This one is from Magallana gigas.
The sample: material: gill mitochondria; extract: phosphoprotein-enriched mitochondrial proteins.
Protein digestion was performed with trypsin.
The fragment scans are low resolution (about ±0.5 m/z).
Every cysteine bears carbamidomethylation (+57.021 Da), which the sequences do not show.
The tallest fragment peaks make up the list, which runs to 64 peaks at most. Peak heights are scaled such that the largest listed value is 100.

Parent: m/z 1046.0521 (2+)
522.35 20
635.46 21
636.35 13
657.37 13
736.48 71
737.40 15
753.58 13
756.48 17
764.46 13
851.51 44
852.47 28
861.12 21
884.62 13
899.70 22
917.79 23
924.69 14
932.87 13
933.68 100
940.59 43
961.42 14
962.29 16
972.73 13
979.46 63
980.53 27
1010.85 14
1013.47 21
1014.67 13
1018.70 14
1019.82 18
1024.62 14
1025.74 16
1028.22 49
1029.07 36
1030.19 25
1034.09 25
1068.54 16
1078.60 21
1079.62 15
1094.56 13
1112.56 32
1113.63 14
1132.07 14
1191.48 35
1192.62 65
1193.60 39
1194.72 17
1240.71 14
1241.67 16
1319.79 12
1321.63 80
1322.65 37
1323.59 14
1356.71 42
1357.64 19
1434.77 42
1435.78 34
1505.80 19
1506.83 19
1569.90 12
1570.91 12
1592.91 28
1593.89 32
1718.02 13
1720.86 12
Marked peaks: y4 (522.35) | y5 (635.46) | y6 (764.46) | y7 (851.51) | y8 (979.46) | y9 (1078.60) | y10 (1192.62) | y11 (1321.63) | y12 (1434.77) | y13 (1505.80) | y13²⁺ (753.58) | y14 (1592.91) | y15 (1720.86) | y15²⁺ (861.12) | b7 (657.37) | b10 (1013.47) | b11 (1112.56) | b12 (1240.71) | b15 (1569.90) | b11-H2O (1094.56) | y8-H2O or y17²⁺ (961.42) | y7 isotope (852.47) | y8 isotope (980.53) | y9 isotope (1079.62) | b11 isotope (1113.63) | y10 isotope (1193.60) | y11 isotope (1322.65) | y12 isotope (1435.78) | y13 isotope (1506.83) | b15 isotope (1570.91) | y14 isotope (1593.89)
Sequence: VASLQSALENVQSELFEVK, 99%
Mods: none
Chemical formula: C92H151N23O32
Mass error: +0.0 ppm
Matched intensity: 51%
Residues the ladder does not order: V1-L4, F16-K19